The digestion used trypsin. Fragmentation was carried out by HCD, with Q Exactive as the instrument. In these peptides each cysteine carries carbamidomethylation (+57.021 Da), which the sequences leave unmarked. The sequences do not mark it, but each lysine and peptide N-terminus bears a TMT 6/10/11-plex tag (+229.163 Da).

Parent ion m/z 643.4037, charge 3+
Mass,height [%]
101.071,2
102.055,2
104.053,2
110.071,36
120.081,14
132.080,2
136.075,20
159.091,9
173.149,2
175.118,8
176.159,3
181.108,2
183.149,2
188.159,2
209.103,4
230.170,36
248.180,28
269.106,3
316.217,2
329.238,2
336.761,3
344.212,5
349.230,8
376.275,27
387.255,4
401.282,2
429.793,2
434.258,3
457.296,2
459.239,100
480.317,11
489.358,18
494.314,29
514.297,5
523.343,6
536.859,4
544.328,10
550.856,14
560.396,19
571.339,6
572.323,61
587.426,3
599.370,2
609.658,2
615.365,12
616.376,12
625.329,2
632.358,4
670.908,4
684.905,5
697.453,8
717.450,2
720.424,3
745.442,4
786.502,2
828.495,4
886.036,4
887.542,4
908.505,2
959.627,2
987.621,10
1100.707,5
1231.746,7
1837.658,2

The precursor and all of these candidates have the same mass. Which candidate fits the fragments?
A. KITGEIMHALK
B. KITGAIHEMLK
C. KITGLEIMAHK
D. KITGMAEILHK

A (KITGEIMHALK).

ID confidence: 99%
Ions assigned:
110.071  imm H
230.170  intact tag
494.314  b5++
376.275  y1
560.396  y3
489.358  y2
550.856  b6++
616.376  b7++
987.621  b5
697.453  y4
349.230  y4++
1231.746  b7
1100.707  b6
684.905  b8++
828.495  y5
720.424  b9++
587.426  b1
429.793  b4++
959.627  a5
401.282  b3++
102.055  imm E
104.053  imm M